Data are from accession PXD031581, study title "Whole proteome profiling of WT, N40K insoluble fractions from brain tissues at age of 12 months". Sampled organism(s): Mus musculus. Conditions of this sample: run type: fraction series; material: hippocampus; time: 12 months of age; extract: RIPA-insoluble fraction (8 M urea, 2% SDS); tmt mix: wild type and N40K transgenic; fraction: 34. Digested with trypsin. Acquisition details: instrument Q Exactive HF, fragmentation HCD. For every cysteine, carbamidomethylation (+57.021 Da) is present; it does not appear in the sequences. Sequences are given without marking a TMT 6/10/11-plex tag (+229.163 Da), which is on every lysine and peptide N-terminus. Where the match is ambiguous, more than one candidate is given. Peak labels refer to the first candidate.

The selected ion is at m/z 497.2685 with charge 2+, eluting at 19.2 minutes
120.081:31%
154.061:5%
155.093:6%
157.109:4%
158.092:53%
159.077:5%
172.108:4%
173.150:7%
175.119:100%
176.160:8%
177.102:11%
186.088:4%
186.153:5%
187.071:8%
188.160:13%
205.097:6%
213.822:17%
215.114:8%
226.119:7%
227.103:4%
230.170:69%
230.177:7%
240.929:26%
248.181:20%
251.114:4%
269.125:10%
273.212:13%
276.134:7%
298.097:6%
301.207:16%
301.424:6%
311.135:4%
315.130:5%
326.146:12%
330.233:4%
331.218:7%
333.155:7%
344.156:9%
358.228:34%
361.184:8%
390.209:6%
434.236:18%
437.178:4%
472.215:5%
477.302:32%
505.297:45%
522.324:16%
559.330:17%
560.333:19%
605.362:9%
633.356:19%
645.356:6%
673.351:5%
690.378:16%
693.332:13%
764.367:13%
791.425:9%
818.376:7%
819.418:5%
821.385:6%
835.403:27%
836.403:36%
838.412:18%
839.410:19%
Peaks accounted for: 175.119: y1 +R; 361.184: y3 +GE; 693.332: y6 +GFQ; 301.207: b1 +A; 358.228: b2 +G; 505.297: b3 +F; 633.356: b4 +Q; 690.378: b5 +G; 819.418: b6 +E; 157.109: y1-18; 158.092: y1-17; 344.156: y3-17; 472.215: y4-17; 673.351: b5-17; 273.212: a1; 330.233: a2; 477.302: a3; 605.362: a4; 791.425: a6; 159.077: int GE-28; 177.102: int GF-28; 186.088: int QG; 187.071: int GE; 205.097: int GF; 276.134: int FQ; 315.130: int QGE; 333.155: int GFQ; 120.081: Imm-F; 230.170: tag ion
Top hit: AGFQGER
Match probability: 98%
Mods: only the fixed ones | Molecular formula: C40[13C]4H69N12[15N]O13 | Theoretical neutral mass: 992.5242 Da | Explained intensity: 58% | Backbone bonds with an ion: 6 of 6 | Taxon: Mus musculus | Order not fixed by the main ion series: none